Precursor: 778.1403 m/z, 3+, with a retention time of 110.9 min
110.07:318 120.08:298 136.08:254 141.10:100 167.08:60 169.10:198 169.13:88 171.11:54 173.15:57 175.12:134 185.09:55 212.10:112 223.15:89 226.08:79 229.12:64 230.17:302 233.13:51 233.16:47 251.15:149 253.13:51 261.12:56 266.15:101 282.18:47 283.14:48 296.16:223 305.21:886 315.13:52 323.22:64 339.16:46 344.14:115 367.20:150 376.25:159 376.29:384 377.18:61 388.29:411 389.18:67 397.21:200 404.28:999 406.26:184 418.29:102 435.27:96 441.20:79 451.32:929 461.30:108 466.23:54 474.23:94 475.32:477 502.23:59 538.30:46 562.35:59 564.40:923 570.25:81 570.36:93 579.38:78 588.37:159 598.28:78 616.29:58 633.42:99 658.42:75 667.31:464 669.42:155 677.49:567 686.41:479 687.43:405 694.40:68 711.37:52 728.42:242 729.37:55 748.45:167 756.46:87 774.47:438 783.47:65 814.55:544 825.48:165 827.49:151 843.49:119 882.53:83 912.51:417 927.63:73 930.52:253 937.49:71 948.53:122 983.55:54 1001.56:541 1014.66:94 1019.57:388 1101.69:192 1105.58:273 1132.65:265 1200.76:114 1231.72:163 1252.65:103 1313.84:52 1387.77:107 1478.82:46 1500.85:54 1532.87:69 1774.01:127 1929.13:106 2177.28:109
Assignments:
451.32 y1 +K[TMTpro]
564.40 y2 +L
677.49 y3 +L
814.55 y4 +H
927.63 y5 +L
1014.66 y6 +S
1101.69 y7 +S
1200.76 y8 +V
1313.84 y9 +L
1929.13 y16
404.28 b1 +[TMTpro]-V
588.37 b3 +PS
687.43 b4 +V
774.47 b5 +S
948.53 b7 +SS
1019.57 b8 +A
1132.65 b9 +L
1231.72 b10 +V
570.36 b3-H2O
669.42 b4-H2O
756.46 b5-H2O
843.49 b6-H2O
930.52 b7-H2O
1001.56 b8-H2O
1387.77 b12-H2O
1500.85 b13-H2O
376.29 a1
167.08 internal PS-H2O
185.09 internal PS
223.15 internal LH-CO
251.15 internal LH
110.07 H immonium
305.21 tag ion
Best match: [TMTpro]-VPSVSSSALVSSLHLLK[TMTpro], 99%
Elemental formula: C93[13C]14H184N22[15N]4O30 | Precursor error: -1.4 ppm | Share of listed intensity explained: 53% | Bonds covered: 14 of 16 | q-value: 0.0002

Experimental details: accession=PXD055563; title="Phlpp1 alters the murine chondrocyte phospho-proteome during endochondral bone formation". In terms of species, the sample is from Mus musculus. Recorded for this sample: material: chondrocytes; extract: total protein (unenriched); fraction: 10. The proteins underwent trypsin digestion. Measured on Orbitrap Fusion Lumos.